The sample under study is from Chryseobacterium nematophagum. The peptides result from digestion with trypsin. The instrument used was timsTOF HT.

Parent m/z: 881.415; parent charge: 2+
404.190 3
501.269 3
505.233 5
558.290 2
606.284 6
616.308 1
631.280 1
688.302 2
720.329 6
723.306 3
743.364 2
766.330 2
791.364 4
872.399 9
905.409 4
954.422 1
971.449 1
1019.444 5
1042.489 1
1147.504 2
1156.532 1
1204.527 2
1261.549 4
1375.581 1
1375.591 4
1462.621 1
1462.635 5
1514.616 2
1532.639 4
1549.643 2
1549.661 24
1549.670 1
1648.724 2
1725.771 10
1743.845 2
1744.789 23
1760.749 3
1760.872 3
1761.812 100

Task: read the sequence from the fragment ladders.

The neutral mass is 1760.815 Da for the 2+ precursor at m/z 881.415.

y series from the C-terminal end, starting value H2O + H+ (19.018):
y 404.190: +385.172 = an unassigned stretch
y 505.233: +101.043 = T
y 606.284: +101.051 = T
y 720.329: +114.045 = N
y 791.364: +71.035 = A
y 905.409: +114.045 = N
y 1019.444: +114.035 = N
y 1147.504: +128.060 = Q
y 1204.527: +57.023 = G
y 1261.549: +57.022 = G
y 1375.591: +114.042 = N
y 1462.621: +87.030 = S
y 1549.661: +87.040 = S
y 1648.724: +99.063 = V
Gap between the last y ion and the whole peptide (MH+): 113.10 = L/I

For the b series, read from the N-terminus and start from a proton (1.007):
b 501.269: +500.262 = an unassigned stretch
b 558.290: +57.021 = G
b 743.364: +185.074 = a gap, perhaps A + N, or G + Q
b 971.449: +228.085 = a gap, perhaps M + P, or N + N
b 1042.489: +71.040 = A
b 1156.532: +114.043 = N

Putting the steps together: LVSSNGGQNNANTT{385.172}. This is not a full sequence. Each L may be isoleucine.

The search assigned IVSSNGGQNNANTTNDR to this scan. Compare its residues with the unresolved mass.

Gap 385.172 -> NDR (385.171)
The peptide's calculated mass is 1760.804 Da.

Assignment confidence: confident, 99%
Identified fragments: y3 = 404.190, b5 = 501.269, y4 = 505.233, b6 = 558.290, y5 = 606.284, y12 2+ = 631.280, y13 2+ = 688.302, y6 = 720.329, y14-NH3 2+ = 723.306, b8 = 743.364, y15-H2O 2+ = 766.330, y7 = 791.364, p-H2O 2+ = 872.399, y8 = 905.409, b10-NH3 = 954.422, b10 = 971.449, y9 = 1019.444, b11 = 1042.489, y10 = 1147.504, b12 = 1156.532, y11 = 1204.527, y12 = 1261.549, y13 = 1375.591, y14 = 1462.621, y15-NH3 = 1532.639, y15 = 1549.661, y16 = 1648.724, p = 1761.812